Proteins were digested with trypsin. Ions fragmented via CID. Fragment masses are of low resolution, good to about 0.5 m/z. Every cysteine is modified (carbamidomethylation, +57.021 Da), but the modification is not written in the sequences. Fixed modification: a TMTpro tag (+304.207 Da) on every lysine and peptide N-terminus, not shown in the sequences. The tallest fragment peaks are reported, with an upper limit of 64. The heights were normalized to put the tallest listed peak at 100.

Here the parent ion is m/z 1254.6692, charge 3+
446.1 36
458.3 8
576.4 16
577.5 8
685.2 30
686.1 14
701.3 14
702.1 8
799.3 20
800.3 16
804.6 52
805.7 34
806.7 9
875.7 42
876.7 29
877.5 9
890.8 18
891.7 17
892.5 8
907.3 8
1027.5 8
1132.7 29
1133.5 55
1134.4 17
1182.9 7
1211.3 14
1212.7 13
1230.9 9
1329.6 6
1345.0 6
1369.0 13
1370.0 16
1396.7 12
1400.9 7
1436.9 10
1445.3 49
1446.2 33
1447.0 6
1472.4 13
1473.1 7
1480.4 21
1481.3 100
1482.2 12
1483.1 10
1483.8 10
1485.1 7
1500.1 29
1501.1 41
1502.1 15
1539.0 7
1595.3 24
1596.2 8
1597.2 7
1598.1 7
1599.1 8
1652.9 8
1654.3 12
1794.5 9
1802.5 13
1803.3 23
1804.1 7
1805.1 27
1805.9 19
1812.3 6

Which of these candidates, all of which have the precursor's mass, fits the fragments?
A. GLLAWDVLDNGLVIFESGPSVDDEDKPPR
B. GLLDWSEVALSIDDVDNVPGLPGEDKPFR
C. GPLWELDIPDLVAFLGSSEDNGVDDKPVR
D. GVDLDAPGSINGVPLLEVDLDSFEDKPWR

Final answer: D, GVDLDAPGSINGVPLLEVDLDSFEDKPWR. How many b and y ions does each candidate match? 2 for A, 4 for B, 4 for C and 17 for D.

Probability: 0.99
Ions assigned: {"y3": 458.3, "y4": 890.8, "y4 2+": 446.1, "y8": 1369.0, "y9": 1483.8, "y14 2+": 1027.5, "b3": 576.4, "b5": 804.6, "b6": 875.7, "b12": 1400.9, "b12 2+": 701.3, "b13": 1500.1, "b25 2+": 1436.9, "b26 2+": 1652.9, "b28 2+": 1794.5, "b16-H2O": 1805.1, "y8 2+ or y14 3+": 685.2, "b14 2+ or y10 2+": 799.3, "b3 13C": 577.5, "b5 13C": 805.7, "b6 13C": 876.7, "b16-H2O 13C": 1805.9}